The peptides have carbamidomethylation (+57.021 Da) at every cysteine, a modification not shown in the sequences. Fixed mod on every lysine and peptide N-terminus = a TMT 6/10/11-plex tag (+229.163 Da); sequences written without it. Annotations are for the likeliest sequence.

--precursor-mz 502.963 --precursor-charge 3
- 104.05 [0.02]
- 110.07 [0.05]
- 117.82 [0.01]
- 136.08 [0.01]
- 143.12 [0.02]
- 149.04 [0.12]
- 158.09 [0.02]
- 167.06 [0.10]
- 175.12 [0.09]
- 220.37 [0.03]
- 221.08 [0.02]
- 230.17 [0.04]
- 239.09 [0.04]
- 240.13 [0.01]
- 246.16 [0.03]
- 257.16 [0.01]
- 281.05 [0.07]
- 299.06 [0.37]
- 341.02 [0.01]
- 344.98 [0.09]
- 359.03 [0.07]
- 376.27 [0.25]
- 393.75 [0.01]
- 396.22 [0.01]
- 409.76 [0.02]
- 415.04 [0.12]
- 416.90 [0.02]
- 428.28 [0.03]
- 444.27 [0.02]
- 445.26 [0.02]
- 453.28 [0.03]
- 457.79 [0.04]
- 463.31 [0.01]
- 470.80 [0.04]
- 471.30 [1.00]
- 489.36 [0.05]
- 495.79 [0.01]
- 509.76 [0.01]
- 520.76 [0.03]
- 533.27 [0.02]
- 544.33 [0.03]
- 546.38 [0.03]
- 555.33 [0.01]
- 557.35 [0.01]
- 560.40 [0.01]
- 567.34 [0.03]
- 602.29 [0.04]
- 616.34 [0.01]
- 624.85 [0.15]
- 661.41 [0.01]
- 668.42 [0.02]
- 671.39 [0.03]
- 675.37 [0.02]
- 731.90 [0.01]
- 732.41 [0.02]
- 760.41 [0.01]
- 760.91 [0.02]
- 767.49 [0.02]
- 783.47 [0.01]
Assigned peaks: 376.27 y1 +K; 489.36 y2 +I; 560.40 y3 +A; 445.26 b2 +SQ; 544.33 b3 +V; 675.37 b4 +M; 104.05 imm M; 230.17 whole tag
Leading candidate: SQVMTGNAIK
Probability: 90%
Modifications: only the fixed ones | Share of listed intensity explained: 13% | Bonds covered: 6 of 9 | Precursor neutral mass: 1505.867 Da

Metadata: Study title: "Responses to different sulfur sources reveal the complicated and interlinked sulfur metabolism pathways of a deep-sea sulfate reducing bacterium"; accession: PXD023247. The material is from Oceanidesulfovibrio marinus. Sample conditions: run type: fraction series; strain: CS1; material: cells. Digest: trypsin. Precursors were fragmented using HCD; instrument: Q Exactive Plus.